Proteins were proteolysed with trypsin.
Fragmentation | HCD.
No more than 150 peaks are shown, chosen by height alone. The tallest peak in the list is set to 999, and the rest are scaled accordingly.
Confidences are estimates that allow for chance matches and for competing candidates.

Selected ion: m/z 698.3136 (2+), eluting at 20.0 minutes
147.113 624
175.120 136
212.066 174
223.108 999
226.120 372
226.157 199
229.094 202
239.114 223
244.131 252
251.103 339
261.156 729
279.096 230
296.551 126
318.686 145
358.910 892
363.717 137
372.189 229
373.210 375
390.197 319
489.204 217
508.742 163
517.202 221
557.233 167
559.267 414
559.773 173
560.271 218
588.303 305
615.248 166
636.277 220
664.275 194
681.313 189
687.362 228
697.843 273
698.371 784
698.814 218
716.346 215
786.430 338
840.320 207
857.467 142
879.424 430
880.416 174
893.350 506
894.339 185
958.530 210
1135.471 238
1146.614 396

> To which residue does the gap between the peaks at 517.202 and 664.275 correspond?
With a residue mass of 147.068, phenylalanine (F) matches the gap of 147.073.

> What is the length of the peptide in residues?
Its length is 11 residues.

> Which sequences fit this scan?
YDTHFNDIENK
ID confidence: 0.99

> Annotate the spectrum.
147.113 → y1
244.131 → y2-NH3
251.103 → a2
261.156 → y2
279.096 → b2
372.189 → y3-H2O
390.197 → y3
508.742 → y8^2
517.202 → b4
559.267 → y9^2
559.773 → y9^2+i
560.271 → y9^2+2i
636.277 → a5
664.275 → b5
879.424 → y7
893.350 → b7
1135.471 → b9

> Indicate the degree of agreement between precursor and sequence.
Theoretical m/z 698.3124; mass error +1.7 ppm.

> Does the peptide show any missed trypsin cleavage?
Zero.

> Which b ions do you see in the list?
b2, b4, b5, b7 and b9.